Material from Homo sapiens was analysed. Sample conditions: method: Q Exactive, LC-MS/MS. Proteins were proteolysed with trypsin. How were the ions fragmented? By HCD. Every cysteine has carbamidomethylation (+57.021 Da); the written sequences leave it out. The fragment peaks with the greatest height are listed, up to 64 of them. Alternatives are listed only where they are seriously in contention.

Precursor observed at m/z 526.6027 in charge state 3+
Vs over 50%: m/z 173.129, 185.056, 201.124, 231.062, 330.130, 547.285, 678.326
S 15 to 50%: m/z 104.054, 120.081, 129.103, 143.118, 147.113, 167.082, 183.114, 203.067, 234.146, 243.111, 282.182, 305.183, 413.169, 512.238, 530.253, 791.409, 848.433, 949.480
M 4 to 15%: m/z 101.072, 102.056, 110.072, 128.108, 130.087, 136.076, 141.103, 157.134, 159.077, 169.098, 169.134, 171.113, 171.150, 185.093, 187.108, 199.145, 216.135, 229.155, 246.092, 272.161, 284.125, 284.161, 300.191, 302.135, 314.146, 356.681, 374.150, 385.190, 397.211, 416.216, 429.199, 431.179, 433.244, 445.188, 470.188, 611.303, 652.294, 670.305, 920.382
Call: DDVVTVTGLMNQASK - very high, 99%
Modifications: none
Formula: C65H112N18O25S
Monoisotopic mass: 1576.7767 Da
Mass error: +6.1 ppm
Cleavages seen: 12 of 14
Source protein: Protein FAM185A (FAM185A, Q8N0U4)
Position in protein: 349-363
Observed mass: 1576.786 Da
Stretches of unproven order: T5-V6
Marked peaks: 678.326 y6+ | 330.130 b3+ | 547.285 y5+ | 231.062 b2+ | 173.129 int. VT-CO | 201.124 int. VT | 848.433 y8+ | 949.480 y9+ | 512.238 b5-H2O+ | 203.067 a2+ | 129.103 y1-H2O+ | 282.182 int. VVT-H2O | 104.054 Imm-M | 305.183 y3+ | 147.113 y1+ | 234.146 y2+ | 791.409 y7+ | 143.118 int. GL-CO | 183.114 int. VT-H2O | 243.111 int. NQ | 171.150 int. VV-CO | 433.244 y4+ | 130.087 y1-NH3+ | 429.199 b4+ | 416.216 y4-NH3+ | 611.303 b6-H2O+ | 302.135 a3+ | 171.113 int. GL | 374.150 int. MNQ | 101.072 Imm-Q | 199.145 int. VV | 159.077 int. TG | 272.161 int. TGL | 445.188 int. MNQA | 314.146 int. NQA | 300.191 int. VVT | 246.092 int. MN | 216.135 y2-H2O+